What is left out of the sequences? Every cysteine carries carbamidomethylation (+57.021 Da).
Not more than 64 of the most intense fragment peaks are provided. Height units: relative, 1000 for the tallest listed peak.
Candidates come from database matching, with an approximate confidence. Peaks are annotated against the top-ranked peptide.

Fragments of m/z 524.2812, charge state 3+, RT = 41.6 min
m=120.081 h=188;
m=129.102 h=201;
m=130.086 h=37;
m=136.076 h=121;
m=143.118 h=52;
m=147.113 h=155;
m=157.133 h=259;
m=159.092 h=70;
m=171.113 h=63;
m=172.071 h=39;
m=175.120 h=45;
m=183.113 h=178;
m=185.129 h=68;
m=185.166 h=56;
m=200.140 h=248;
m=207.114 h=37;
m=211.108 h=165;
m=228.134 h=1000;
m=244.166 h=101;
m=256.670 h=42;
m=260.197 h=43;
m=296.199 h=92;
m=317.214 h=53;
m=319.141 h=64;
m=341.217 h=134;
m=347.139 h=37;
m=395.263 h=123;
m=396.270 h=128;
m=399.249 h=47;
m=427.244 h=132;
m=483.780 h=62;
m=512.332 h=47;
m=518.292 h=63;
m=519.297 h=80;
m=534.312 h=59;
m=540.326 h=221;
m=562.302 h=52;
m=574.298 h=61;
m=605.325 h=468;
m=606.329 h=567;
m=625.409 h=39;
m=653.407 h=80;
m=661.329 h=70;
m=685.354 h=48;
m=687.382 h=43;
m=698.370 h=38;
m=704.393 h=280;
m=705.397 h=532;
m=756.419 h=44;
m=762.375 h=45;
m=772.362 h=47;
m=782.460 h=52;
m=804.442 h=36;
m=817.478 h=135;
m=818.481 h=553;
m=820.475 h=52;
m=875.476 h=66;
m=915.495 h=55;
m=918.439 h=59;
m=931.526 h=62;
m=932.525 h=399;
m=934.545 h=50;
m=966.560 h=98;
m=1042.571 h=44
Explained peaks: y1-H2O 129.102; y1-NH3 130.086; y1 147.113; imm. W 159.092; y2 244.166; a4 399.249; b4 427.244; a5 512.332; b5 540.326; y5 574.298; b6 653.407; y6 661.329; y7-NH3 772.362; b7 782.460; y8 918.439
Possible identities:
#1 GRNVIIEQSWGSPK - 90%
Modifications: none; Bonds covered: 8 of 13; Observed mass: 1569.822 Da

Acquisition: enzyme=trypsin. Acquisition instrument: Q Exactive HF.